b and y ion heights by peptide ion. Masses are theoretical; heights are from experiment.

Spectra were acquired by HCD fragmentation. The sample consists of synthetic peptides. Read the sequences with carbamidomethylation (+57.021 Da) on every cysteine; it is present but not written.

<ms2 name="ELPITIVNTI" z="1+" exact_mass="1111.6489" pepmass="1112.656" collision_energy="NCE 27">
<mz_values>233.15 243.13 340.19 347.19 446.26 453.27 554.32 559.34 660.39 667.40 766.47 870.53 880.51 981.56</mz_values>
<intensity_values>2 14 23 14 12 21 91 9 19 93 100 81 19 35</intensity_values>
<label>"y(2)" "b(2)" "b(3)" "y(3)" "y(4)" "b(4)" "b(5)" "y(5)" "y(6)" "b(6)" "b(7)" "y(8)" "b(8)" "b(9)"</label>
</ms2>

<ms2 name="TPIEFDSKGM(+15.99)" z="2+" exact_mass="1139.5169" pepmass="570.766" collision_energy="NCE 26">
<mz_values>166.05 199.11 223.07 312.19 350.65 351.17 438.20 441.23 471.72 488.24 520.24 553.23 588.30 700.30 703.33 790.36 829.34 918.46 942.42 975.48 1039.48</mz_values>
<intensity_values>12 34 13 31 1 6 22 36 14 6 100 28 7 66 10 2 63 5 31 4 3</intensity_values>
<label>"y(1)" "b(2)" "y(2)" "b(3)" "y(6)++" "y(3)" "y(4)" "b(4)" "y(8)++" "b(9)++" "y(9)++" "y(5)" "b(5)" "y(6)" "b(6)" "b(7)" "y(7)" "b(8)" "y(8)" "b(9)" "y(9)"</label>
</ms2>

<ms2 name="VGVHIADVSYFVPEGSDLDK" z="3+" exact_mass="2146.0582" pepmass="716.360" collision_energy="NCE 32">
<mz_values>147.11 262.14 375.22 393.22 430.70 439.74 480.24 490.25 506.31 521.27 577.35 634.30 635.30 692.37 763.35 791.44 860.40 878.47 959.47 1041.54 1106.54 1188.60 1287.67</mz_values>
<intensity_values>4 3 5 4 44 2 2 3 7 1 3 18 5 8 9 12 100 16 8 18 3 19 5</intensity_values>
<label>"y(1)" "y(2)" "y(3)" "b(4)" "y(8)++" "b(9)++" "y(9)++" "y(4)" "b(5)" "b(10)++" "b(6)" "y(6)" "y(11)++" "b(7)" "y(7)" "b(8)" "y(8)" "b(9)" "y(9)" "b(10)" "y(10)" "b(11)" "b(12)"</label>
</ms2>

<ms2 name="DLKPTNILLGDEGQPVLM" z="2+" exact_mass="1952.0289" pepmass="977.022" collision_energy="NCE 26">
<mz_values>150.06 263.14 357.21 459.26 669.36 747.89 782.44 796.42 845.95 862.97 895.52 902.50 945.43 1008.61 1058.52 1065.63 1171.60 1180.66 1309.70 1366.72 1494.78</mz_values>
<intensity_values>2 22 5 100 3 16 15 17 29 3 14 22 14 28 5 3 3 5 5 3 22</intensity_values>
<label>"y(1)" "y(2)" "b(3)" "y(4)" "b(6)" "b(14)++" "b(7)" "b(15)++" "b(16)++" "y(16)++" "b(8)" "b(17)++" "y(9)" "b(9)" "y(10)" "b(10)" "y(11)" "b(11)" "b(12)" "b(13)" "b(14)"</label>
</ms2>

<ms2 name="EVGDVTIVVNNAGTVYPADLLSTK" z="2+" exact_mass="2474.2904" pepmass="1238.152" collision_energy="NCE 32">
<mz_values>147.11 229.12 248.16 335.19 401.17 448.28 500.24 561.36 601.28 668.36 676.39 714.37 747.42 813.44 844.48 912.50 1007.54 1026.55 1106.61 1207.66 1211.63 1264.68 1335.72 1449.76 1563.80 1662.87 1761.94 1875.02 1976.07</mz_values>
<intensity_values>4 7 7 24 20 16 15 23 13 5 10 20 3 16 100 5 58 2 13 9 3 26 13 9 20 18 13 2 3</intensity_values>
<label>"y(1)" "b(2)" "y(2)" "y(3)" "b(4)" "y(4)" "b(5)" "y(5)" "b(6)" "y(13)++" "y(6)" "b(7)" "y(7)" "b(8)" "y(8)" "b(9)" "y(9)" "b(10)" "y(10)" "y(11)" "b(12)" "y(12)" "y(13)" "y(14)" "y(15)" "y(16)" "y(17)" "y(18)" "y(19)"</label>
</ms2>

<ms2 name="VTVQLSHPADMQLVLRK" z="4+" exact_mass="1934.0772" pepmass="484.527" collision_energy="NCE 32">
<mz_values>147.11 201.12 303.21 314.73 390.89 416.30 444.28 515.37 537.31 578.99 585.84 628.37 628.45 654.37 697.88 754.42 756.51 818.45 887.55 1002.58 1073.61 1170.67</mz_values>
<intensity_values>15 100 14 8 5 50 11 86 8 9 84 5 74 40 31 72 27 55 16 17 9 86</intensity_values>
<label>"y(1)" "b(2)" "y(2)" "y(5)++" "y(10)+++" "y(3)" "y(7)++" "y(4)" "y(9)++" "y(15)+++" "y(10)++" "b(6)" "y(5)" "y(11)++" "y(12)++" "y(13)++" "y(6)" "y(14)++" "y(7)" "y(8)" "y(9)" "y(10)"</label>
</ms2>

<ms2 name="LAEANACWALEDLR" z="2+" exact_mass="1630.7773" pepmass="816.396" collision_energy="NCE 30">
<mz_values>175.12 185.13 288.20 314.17 385.21 403.23 499.25 531.76 532.27 570.29 645.36 716.39 730.32 902.47 916.40 1062.50 1133.54 1247.58 1318.62 1447.66 1518.70</mz_values>
<intensity_values>13 57 88 32 10 19 7 3 24 11 38 66 2 70 2 100 59 61 37 14 3</intensity_values>
<label>"y(1)" "b(2)" "y(2)" "b(3)" "b(4)" "y(3)" "b(5)" "y(8)++" "y(4)" "b(6)" "y(5)" "y(6)" "b(7)" "y(7)" "b(8)" "y(8)" "y(9)" "y(10)" "y(11)" "y(12)" "y(13)"</label>
</ms2>

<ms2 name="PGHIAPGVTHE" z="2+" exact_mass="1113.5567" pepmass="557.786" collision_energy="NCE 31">
<mz_values>148.06 155.08 285.12 292.14 386.17 405.22 476.26 480.75 484.26 485.24 509.26 542.26 639.31 710.35 729.40 823.43 830.45 960.49 1017.51</mz_values>
<intensity_values>31 5 47 73 29 39 54 57 12 3 23 9 100 82 11 31 18 3 3</intensity_values>
<label>"y(1)" "b(2)" "y(2)" "b(3)" "y(3)" "b(4)" "b(5)" "y(9)++" "b(10)++" "y(4)" "y(10)++" "y(5)" "y(6)" "y(7)" "b(8)" "y(8)" "b(9)" "y(9)" "y(10)"</label>
</ms2>

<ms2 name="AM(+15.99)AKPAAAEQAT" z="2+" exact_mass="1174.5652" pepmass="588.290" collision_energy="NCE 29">
<mz_values>120.07 191.10 219.08 290.12 319.16 364.69 418.21 429.21 493.24 528.76 586.30 657.34 728.38 857.42 886.46 957.50 985.48</mz_values>
<intensity_values>22 27 25 16 10 9 7 72 100 22 9 29 50 61 5 6 28</intensity_values>
<label>"y(1)" "y(2)" "b(2)" "b(3)" "y(3)" "b(8)++" "b(4)" "b(9)++" "b(10)++" "b(11)++" "b(6)" "b(7)" "b(8)" "b(9)" "y(9)" "y(10)" "b(10)"</label>
</ms2>

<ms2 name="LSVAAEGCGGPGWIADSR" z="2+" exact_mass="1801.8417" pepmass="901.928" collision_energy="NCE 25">
<mz_values>201.12 262.15 300.19 371.23 377.18 448.22 561.30 752.34 901.45 958.47 1015.50 1175.53 1232.55 1242.56 1355.64 1361.59 1432.63 1503.66</mz_values>
<intensity_values>9 39 14 12 12 30 35 13 92 21 55 19 100 15 12 43 46 16</intensity_values>
<label>"b(2)" "y(2)" "b(3)" "b(4)" "y(3)" "y(4)" "y(5)" "y(15)++" "y(8)" "y(9)" "y(10)" "y(11)" "y(12)" "b(13)" "b(14)" "y(13)" "y(14)" "y(15)"</label>
</ms2>

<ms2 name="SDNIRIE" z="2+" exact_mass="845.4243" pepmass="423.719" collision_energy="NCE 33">
<mz_values>148.06 203.07 261.14 317.11 417.25 530.33 586.29 644.37 759.40</mz_values>
<intensity_values>15 29 10 8 42 42 10 100 31</intensity_values>
<label>"y(1)" "b(2)" "y(2)" "b(3)" "y(3)" "y(4)" "b(5)" "y(5)" "y(6)"</label>
</ms2>

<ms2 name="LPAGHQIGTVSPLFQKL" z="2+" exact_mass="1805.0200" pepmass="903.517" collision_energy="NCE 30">
<mz_values>211.14 260.20 388.26 476.26 531.29 535.32 579.82 604.32 636.36 717.40 745.46 774.43 832.49 846.98 875.47 974.54 1061.57 1089.63 1202.71 1271.71 1418.78 1546.84</mz_values>
<intensity_values>100 100 33 50 17 33 33 83 33 67 50 33 33 83 33 50 83 50 33 50 50 17</intensity_values>
<label>"b(2)" "y(2)" "y(3)" "b(5)" "b(11)++" "y(4)" "b(12)++" "b(6)" "b(13)++" "b(7)" "y(6)" "b(8)" "y(7)" "y(16)++" "b(9)" "b(10)" "b(11)" "y(10)" "y(11)" "b(13)" "b(14)" "b(15)"</label>
</ms2>

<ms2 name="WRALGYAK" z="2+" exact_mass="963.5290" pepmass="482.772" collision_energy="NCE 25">
<mz_values>147.11 218.15 343.19 374.20 381.21 389.73 409.72 414.22 438.23 527.31 551.32 584.33 622.36 747.39 818.43</mz_values>
<intensity_values>63 32 5 3 5 2 3 1 6 8 2 12 10 60 100</intensity_values>
<label>"y(1)" "y(2)" "b(2)" "b(6)++" "y(3)" "y(7)++" "b(7)++" "b(3)" "y(4)" "b(4)" "y(5)" "b(5)" "y(6)" "b(6)" "b(7)"</label>
</ms2>